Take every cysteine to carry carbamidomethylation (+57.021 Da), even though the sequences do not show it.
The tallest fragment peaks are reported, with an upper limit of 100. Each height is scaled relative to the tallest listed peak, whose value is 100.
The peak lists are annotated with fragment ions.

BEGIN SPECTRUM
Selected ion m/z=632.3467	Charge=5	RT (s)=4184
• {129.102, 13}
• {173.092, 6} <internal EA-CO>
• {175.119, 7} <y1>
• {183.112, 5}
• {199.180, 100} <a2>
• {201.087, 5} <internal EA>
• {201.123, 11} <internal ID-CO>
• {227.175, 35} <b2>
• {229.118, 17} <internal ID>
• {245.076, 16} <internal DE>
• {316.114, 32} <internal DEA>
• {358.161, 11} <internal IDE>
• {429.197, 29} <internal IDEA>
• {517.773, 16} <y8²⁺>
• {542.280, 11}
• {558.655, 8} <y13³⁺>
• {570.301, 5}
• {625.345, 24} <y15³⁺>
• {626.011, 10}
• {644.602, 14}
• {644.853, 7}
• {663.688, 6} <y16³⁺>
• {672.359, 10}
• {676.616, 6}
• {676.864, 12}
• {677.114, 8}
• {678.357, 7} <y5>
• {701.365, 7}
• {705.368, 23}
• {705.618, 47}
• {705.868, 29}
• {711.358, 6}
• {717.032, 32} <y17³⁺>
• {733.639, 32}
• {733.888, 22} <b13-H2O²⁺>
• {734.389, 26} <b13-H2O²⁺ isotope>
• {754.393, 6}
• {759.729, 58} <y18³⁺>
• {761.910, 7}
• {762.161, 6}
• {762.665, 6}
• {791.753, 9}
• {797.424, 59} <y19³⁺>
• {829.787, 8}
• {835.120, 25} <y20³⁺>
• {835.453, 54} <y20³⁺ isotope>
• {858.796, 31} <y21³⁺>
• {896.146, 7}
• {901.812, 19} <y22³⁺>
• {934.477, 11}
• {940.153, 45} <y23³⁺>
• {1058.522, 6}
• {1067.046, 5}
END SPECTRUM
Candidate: LLIDEAILKCDAERIKLEAERFENLR [very high, 99%]
PTMs: only the fixed ones
Chemical formula: C138H233N39O43S
Theoretical neutral mass: 3156.6965 Da
Explained intensity: 69%
Backbone bonds with an ion: 14 of 25
Organism: Homo sapiens
Precursor neutral mass: 3156.697 Da
Order not shown by the fragments: A12-E13, R14-E18, A19-R21, F22-L25

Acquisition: organism=Homo sapiens. Recorded for this sample: clinical group: histologically normal; time: fetal; material: ovary; extract: basic reversed-phase peptide fractionation; method: basic reversed-phase fractionation, LTQ Orbitrap Elite; fraction: 16. Protease used: trypsin. Precursors were fragmented using HCD.